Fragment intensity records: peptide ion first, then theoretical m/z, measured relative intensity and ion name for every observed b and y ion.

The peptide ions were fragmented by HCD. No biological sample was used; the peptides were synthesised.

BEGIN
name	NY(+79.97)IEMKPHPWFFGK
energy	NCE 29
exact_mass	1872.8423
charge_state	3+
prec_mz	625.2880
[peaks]
147.113 0.170 <y1>
204.134 0.220 <y2>
351.203 0.150 <y3>
358.080 1.000 <b2>
391.205 0.380 <y6++>
471.164 0.210 <b3>
498.271 0.130 <y4>
508.261 0.140 <y8++>
572.309 0.200 <y9++>
600.207 0.150 <b4>
637.829 0.250 <y10++>
684.350 0.110 <y5>
702.350 0.380 <y11++>
758.892 0.890 <y12++>
762.331 0.070 <b11++>
781.403 0.640 <y6>
864.376 0.060 <b13++>
880.407 0.260 <y13++>
918.462 0.060 <y7>
1015.515 0.470 <y8>
1093.454 0.090 <b8>
1143.610 0.060 <y9>
END

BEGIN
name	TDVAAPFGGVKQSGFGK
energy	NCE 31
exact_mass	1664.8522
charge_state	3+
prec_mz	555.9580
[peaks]
147.113 0.030 <y1>
204.134 0.060 <y2>
217.082 0.390 <b2>
316.150 0.120 <b3>
351.203 0.010 <y3>
387.187 0.030 <b4>
408.224 0.010 <y4>
458.225 0.030 <b5>
482.764 0.050 <y10++>
495.256 0.030 <y5>
556.298 0.130 <y11++>
604.825 1.000 <y12++>
623.315 0.030 <y6>
640.343 0.370 <y13++>
675.862 0.330 <y14++>
725.396 0.160 <y15++>
751.410 0.050 <y7>
782.910 0.030 <y16++>
850.478 0.010 <y8>
907.500 0.030 <y9>
964.521 0.120 <y10>
1111.589 0.060 <y11>
1208.642 0.060 <y12>
END

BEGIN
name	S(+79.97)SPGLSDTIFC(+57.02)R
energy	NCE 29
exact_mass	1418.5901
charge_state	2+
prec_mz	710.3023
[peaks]
175.119 0.100 <y1>
335.150 0.040 <y2>
482.218 0.100 <y3>
583.287 1.000 <y10++>
595.302 0.050 <y4>
626.803 0.040 <y11++>
696.350 0.130 <y5>
811.377 0.130 <y6>
898.409 0.430 <y7>
1011.493 0.100 <y8>
1068.514 0.360 <y9>
1165.567 0.070 <y10>
END

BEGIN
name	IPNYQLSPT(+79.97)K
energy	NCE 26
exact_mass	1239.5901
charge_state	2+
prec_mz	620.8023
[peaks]
147.113 0.100 <y1>
211.144 0.130 <b2>
325.187 0.060 <b3>
425.180 0.080 <y3>
488.250 0.050 <b4>
512.212 0.110 <y4>
564.260 1.000 <y9++>
616.309 0.130 <b5>
625.296 0.040 <y5>
729.393 0.130 <b6>
753.354 0.030 <y6>
816.425 0.100 <b7>
916.418 0.090 <y7>
1030.460 0.250 <y8>
1127.513 0.210 <y9>
END

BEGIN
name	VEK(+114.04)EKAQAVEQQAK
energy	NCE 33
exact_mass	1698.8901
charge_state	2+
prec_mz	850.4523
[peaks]
147.113 0.230 <y1>
218.150 0.390 <y2>
229.118 0.170 <b2>
346.208 0.320 <y3>
471.256 0.460 <b3>
474.267 0.320 <y4>
600.299 0.340 <b4>
603.310 0.630 <y5>
613.822 0.130 <b10++>
677.852 0.180 <b11++>
702.378 0.340 <y6>
728.394 0.210 <b5>
736.397 1.000 <y12++>
741.881 0.130 <b12++>
773.415 0.570 <y7>
777.400 0.160 <b13++>
799.431 0.300 <b6>
800.918 0.320 <y13++>
901.474 0.420 <y8>
927.489 0.270 <b7>
972.511 0.890 <y9>
998.527 0.400 <b8>
1097.595 0.410 <b9>
1100.606 0.600 <y10>
1226.638 0.310 <b10>
1229.648 0.420 <y11>
1354.696 0.140 <b11>
1482.755 0.080 <b12>
END

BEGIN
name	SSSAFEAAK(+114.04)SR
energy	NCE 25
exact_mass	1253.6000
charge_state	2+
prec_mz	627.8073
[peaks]
262.103 0.090 <b3>
262.151 0.180 <y2>
333.140 0.240 <b4>
461.741 0.130 <y7++>
497.259 0.130 <y8++>
504.289 0.400 <y3>
540.775 0.260 <y9++>
575.326 0.580 <y4>
646.363 0.860 <y5>
775.406 1.000 <y6>
922.474 0.980 <y7>
993.511 0.360 <y8>
1080.543 0.110 <y9>
END

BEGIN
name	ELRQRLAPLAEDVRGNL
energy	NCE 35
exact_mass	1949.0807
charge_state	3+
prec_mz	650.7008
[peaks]
132.102 0.150 <y1>
243.134 0.060 <b2>
342.201 0.150 <b5++>
399.235 0.050 <b3>
434.262 0.070 <b7++>
539.330 0.040 <b9++>
542.293 0.100 <y10++>
558.336 0.670 <y5>
574.849 0.050 <b10++>
639.370 0.130 <b11++>
673.363 0.070 <y6>
696.883 1.000 <b12++>
746.418 0.100 <b13++>
776.434 0.050 <y14++>
802.405 0.130 <y7>
873.442 0.320 <y8>
986.527 0.100 <y9>
1083.579 0.150 <y10>
END

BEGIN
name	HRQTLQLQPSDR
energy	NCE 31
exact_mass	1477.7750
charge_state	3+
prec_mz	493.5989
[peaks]
175.119 0.170 <y1>
237.619 0.100 <y4++>
262.140 0.080 <b4++>
294.167 0.030 <b2>
318.682 0.100 <b5++>
377.178 0.060 <y3>
382.712 0.690 <b6++>
439.254 0.220 <b7++>
474.231 1.000 <y4>
503.283 0.130 <b8++>
523.274 0.050 <b4>
602.289 0.160 <y5>
636.358 0.180 <b5>
671.365 0.030 <y11++>
715.373 0.210 <y6>
764.416 0.200 <b6>
843.432 0.070 <y7>
877.500 0.120 <b7>
1005.559 0.030 <b8>
END

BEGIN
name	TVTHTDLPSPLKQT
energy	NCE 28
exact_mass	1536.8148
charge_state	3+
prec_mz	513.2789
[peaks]
120.066 0.240 <y1>
201.123 0.150 <b2>
248.124 0.070 <y2>
293.682 0.500 <y5++>
328.156 0.070 <b6++>
376.219 0.180 <y3>
384.698 0.050 <b7++>
385.724 0.450 <y7++>
433.224 0.190 <b8++>
439.230 0.060 <b4>
476.740 0.060 <b9++>
489.303 0.100 <y4>
540.278 0.070 <b5>
586.356 0.970 <y5>
655.305 0.520 <b6>
669.357 0.100 <y12++>
673.388 0.260 <y6>
709.886 0.050 <b13++>
718.891 0.030 <y13++>
768.389 1.000 <b7>
770.441 0.190 <y7>
952.473 0.060 <b9>
END

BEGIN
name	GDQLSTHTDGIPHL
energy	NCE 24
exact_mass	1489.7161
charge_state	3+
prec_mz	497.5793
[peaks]
132.102 0.030 <y1>
173.056 0.250 <b2>
269.161 0.030 <y2>
301.114 0.300 <b3>
366.214 0.240 <y3>
414.198 0.060 <b4>
445.230 0.140 <y8++>
495.754 0.160 <y9++>
501.230 0.010 <b5>
536.319 0.060 <y5>
539.270 1.000 <y10++>
595.812 0.760 <y11++>
659.841 0.210 <y12++>
752.394 0.060 <y7>
END

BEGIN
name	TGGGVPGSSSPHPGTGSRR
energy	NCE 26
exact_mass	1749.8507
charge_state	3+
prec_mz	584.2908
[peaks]
273.119 0.050 <b4>
372.188 0.150 <b5>
641.816 0.020 <y13++>
690.342 1.000 <y14++>
768.387 0.010 <y16++>
796.898 0.030 <y17++>
825.409 0.010 <y18++>
END